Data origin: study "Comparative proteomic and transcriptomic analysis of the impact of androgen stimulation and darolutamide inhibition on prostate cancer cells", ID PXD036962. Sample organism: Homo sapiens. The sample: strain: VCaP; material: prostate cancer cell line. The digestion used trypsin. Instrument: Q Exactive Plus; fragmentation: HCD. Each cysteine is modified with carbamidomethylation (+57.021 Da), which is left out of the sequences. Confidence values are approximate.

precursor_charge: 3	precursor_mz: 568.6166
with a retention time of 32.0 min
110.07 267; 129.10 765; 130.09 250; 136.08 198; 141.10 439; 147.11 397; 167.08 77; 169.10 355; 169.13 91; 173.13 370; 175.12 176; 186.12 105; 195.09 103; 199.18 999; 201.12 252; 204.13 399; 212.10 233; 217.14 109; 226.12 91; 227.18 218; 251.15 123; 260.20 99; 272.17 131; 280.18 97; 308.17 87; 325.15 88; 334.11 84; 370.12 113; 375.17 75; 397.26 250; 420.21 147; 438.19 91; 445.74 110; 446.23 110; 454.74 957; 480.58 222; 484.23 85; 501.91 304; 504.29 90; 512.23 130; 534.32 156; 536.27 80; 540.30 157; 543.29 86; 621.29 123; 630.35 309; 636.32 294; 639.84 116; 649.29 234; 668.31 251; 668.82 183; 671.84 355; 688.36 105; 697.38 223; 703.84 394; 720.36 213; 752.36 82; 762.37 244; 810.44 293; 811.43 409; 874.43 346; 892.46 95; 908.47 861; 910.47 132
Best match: LSPAGEM[+15.9949]KPM[+15.9949]PLSEGK - 0.99
Formula: C72H122N18O25S2; Share of listed intensity explained: 32%; Cleavages seen: 6 of 15; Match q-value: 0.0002
Matched peaks:
129.10  y1-H2O
130.09  y1-NH3
147.11  y1
173.13  a2
186.12  y2-H2O
201.12  b2
204.13  y2
226.12  int PAG
334.11  int GEM[+15.9949]
420.21  y4
501.91  y14+++
671.84  y13-CH4SO++
703.84  y13++
720.36  y14-CH4SO++
752.36  y14++
810.44  y8-CH4SO
874.43  y8
Another precursor seems to contribute: ILPNYHHLK [z=2] - b2 227.18, y2 260.20, y3 397.26, y4 534.32, y5 697.38, y6 811.43, y7 908.47